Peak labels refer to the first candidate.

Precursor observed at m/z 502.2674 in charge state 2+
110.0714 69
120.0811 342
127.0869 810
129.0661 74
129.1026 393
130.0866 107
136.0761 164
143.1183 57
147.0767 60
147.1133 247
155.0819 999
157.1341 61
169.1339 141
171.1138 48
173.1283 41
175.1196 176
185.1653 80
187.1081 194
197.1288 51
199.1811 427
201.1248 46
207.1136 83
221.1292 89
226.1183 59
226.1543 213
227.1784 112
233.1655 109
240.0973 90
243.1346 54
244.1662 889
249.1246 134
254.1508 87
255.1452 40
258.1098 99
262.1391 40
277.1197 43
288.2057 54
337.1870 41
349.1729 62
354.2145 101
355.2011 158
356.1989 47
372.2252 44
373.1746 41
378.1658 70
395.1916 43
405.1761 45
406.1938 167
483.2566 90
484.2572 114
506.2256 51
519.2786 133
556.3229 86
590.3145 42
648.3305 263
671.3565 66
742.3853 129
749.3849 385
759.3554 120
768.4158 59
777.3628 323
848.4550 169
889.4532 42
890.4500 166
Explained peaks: 147.11: y1 +K, 262.14: y2 +D, 349.17: y3 +S, 406.19: y4 +G, 519.28: y5 +L, 648.33: y6 +E, 777.36: y7 +E, 890.45: y8 +L, 227.18: b2 +LL, 129.10: y1-H2O, 130.09: y1-NH3, 759.36: y7-H2O, 199.18: a2, 373.17: int LGSD
Plausible peptides: {"LLEELGSDK": 0.99}
Formula: C43H74N10O17; Theoretical neutral mass: 1002.5233 Da; Mass error: -3.1 ppm; Intensity explained: 26%; Cleavages seen: 8 of 8; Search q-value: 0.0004; Neutral mass: 1002.520 Da; Order not fixed by the main ion series: none

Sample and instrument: Sample: Triticum aestivum. The sample: material: protoplasts; genotype: transient expression of TaSGT1-GFP; treatment: bait TaSGT1-GFP; time: 16 h after transfection; extract: immunoprecipitation eluate. Proteins were digested with trypsin. Note that fragmentation was by HCD.